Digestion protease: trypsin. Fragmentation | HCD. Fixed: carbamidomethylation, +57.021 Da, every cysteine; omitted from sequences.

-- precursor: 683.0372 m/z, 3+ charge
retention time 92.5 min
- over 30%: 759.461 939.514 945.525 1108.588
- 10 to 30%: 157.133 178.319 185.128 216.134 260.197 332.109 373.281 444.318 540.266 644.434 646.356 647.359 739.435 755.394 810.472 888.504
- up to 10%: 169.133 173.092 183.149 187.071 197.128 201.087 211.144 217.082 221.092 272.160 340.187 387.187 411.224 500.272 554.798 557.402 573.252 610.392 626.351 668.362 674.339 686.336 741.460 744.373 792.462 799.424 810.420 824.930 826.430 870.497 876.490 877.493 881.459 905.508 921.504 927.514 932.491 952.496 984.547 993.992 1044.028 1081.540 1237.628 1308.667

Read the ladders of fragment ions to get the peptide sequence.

For the precursor at m/z 683.0372 in charge state 3+, the neutral mass is 2046.090 Da.

For the y series, read from the C-terminus and start from water plus a proton (19.018):
y2 260.197: +241.179 = tentatively K + L/I, order unknown
y3 373.281: +113.084 = L/I
y4 444.318: +71.037 = A
y5 557.402: +113.084 = L/I
y6 644.434: +87.032 = S
y7 759.461: +115.027 = D
y8 888.504: +129.043 = E
y9 945.525: +57.021 = G
y10 1108.588: +163.063 = Y
y11 1237.628: +129.040 = E
y12 1308.667: +71.039 = A
End of the y ladder to MH+: 738.43 = an unassigned stretch

b ions in order from the N-terminus, measured from a proton (1.007):
b2 185.128: +184.121 = tentatively A + L/I, order unknown
b3 272.160: +87.032 = S
b(n) 610.392: +338.232 = an unassigned stretch
b(n) 739.435: +129.043 = E
b(n) 810.472: +71.037 = A
b(n) 939.514: +129.042 = E

These singly charged ions give only part of the sequence: {184.121}S{338.232}EAEYGEDSLAL{241.179}. I and L are not distinguished.

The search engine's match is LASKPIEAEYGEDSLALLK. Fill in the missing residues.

LA weighs 184.121, for the gap of 184.121.
KPI weighs 338.232, for the gap of 338.232.
LK weighs 241.179, for the gap of 241.179.
Calculated mass 2046.088 Da; observed 2046.090 Da.

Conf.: 99%
Peak identities: [(157.133, "a2"), (173.092, "int(EA-CO)"), (183.149, "int(PI-CO)"), (185.128, "b2"), (187.071, "int(GE)"), (201.087, "int(EA)"), (211.144, "int(PI)"), (216.134, "int(SK)"), (221.092, "int(YG)"), (260.197, "y2"), (272.160, "b3"), (332.109, "int(EDS)"), (340.187, "int(PIE)"), (373.281, "y3"), (387.187, "int(DSLA)"), (411.224, "int(PIEA)"), (444.318, "y4"), (540.266, "int(PIEAE)"), (554.798, "y10++"), (557.402, "y5"), (610.392, "b6"), (644.434, "y6"), (739.435, "b7"), (759.461, "y7"), (792.462, "b8-H2O"), (810.472, "b8"), (870.497, "y8-H2O"), (888.504, "y8"), (921.504, "b9-H2O"), (927.514, "y9-H2O"), (939.514, "b9"), (945.525, "y9"), (1108.588, "y10"), (1237.628, "y11"), (1308.667, "y12")]